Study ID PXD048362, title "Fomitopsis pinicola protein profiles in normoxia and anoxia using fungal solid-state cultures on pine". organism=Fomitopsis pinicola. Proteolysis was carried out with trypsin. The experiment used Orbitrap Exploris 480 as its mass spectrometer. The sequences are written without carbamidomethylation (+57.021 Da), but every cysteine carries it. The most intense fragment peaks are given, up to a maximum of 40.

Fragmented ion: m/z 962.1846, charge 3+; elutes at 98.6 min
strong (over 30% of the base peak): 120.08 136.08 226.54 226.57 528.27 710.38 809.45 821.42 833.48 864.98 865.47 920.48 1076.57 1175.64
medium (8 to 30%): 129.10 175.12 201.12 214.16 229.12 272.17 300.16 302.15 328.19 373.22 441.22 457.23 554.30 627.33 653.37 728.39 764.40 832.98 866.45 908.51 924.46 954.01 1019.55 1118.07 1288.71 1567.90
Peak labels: [(175.12, "y1 +R"), (272.17, "y2 +P"), (373.22, "y3 +T"), (764.40, "y6 +YVE"), (821.42, "y7 +G"), (920.48, "y8 +V"), (1019.55, "y9 +V"), (1076.57, "y10 +G"), (1175.64, "y11 +V"), (1288.71, "y12 +I"), (864.98, "y16^2+"), (229.12, "b2 +EV"), (328.19, "b3 +V"), (457.23, "b4 +E"), (528.27, "b5 +A"), (627.33, "b6 +V"), (728.39, "b7 +T"), (1567.90, "y15-64"), (832.98, "y16-64^2+"), (710.38, "b7-18"), (809.45, "b8-18"), (908.51, "b9-18"), (201.12, "a2"), (300.16, "internal-VEA"), (441.22, "internal-PPM(+15.99)V"), (554.30, "internal-PPM(+15.99)VI"), (653.37, "internal-PPM(+15.99)VIV"), (136.08, "Imm-Y")]
Putative IDs:
  EVVEAVTVVETPPM(+15.99)VIVGVVGYVETPR, probability 99%
Mods: oxidation on M14
Mass error: +0.6 ppm
Share of listed intensity explained: 68%
Backbone bonds with an ion: 17 of 26
Protein match: 60S ribosomal protein L3 (FOMPIDRAFT_1022664, S8FN91)
Protein positions: 71-97
Residues the ladder does not order: E1-V2, V8-T11, P12-V15, Y22-E24